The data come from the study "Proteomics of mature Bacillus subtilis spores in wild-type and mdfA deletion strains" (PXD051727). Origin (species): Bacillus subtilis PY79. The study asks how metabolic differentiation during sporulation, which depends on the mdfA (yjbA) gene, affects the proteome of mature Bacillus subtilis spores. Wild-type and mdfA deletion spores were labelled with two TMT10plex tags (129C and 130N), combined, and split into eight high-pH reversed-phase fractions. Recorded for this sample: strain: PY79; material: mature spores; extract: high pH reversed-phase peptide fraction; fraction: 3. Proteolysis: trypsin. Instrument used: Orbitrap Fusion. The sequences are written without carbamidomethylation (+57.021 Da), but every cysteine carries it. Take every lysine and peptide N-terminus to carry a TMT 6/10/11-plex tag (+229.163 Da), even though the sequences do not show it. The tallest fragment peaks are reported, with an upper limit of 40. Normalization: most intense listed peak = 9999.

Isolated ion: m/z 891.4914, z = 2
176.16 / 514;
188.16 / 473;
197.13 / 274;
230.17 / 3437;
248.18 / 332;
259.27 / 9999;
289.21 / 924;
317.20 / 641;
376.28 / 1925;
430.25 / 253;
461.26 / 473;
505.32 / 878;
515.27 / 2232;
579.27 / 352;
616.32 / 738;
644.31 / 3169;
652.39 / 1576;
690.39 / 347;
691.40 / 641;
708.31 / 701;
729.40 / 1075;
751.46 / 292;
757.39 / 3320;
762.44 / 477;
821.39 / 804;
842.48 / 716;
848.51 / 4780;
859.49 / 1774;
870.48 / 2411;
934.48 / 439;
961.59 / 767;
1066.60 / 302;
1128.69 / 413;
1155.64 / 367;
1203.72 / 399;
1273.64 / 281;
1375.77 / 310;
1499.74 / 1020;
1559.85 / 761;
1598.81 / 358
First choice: SM[Oxidation]DELLPVFEK, 99%
Chemical formula: C75[13C]8H134N14[15N]2O24S
Calculated mass: 1780.9687 Da
Error: -0.2 ppm
Share of listed intensity explained: 61%
Bond coverage: 9 of 10
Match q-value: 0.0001
Source protein: Protein IolH (iolH, P42418)
Species: Bacillus subtilis
What each peak is: y_5 (848.51), intact tag (230.17), b_5-64 (757.39), b_4-64 (644.31), b_6-64 (870.48), b_3-64 (515.27), y_1 (376.28), precursor-64(2+) (859.49), y_3 (652.39), a_1 (289.21), y_2 (505.32), b_5 (821.39), y_6 (961.59), b_4 (708.31), b_1 (317.20), b_6 (934.48), y_8 (1203.72), b_3 (579.27), b_8-64 (1066.60), y_4 (751.46)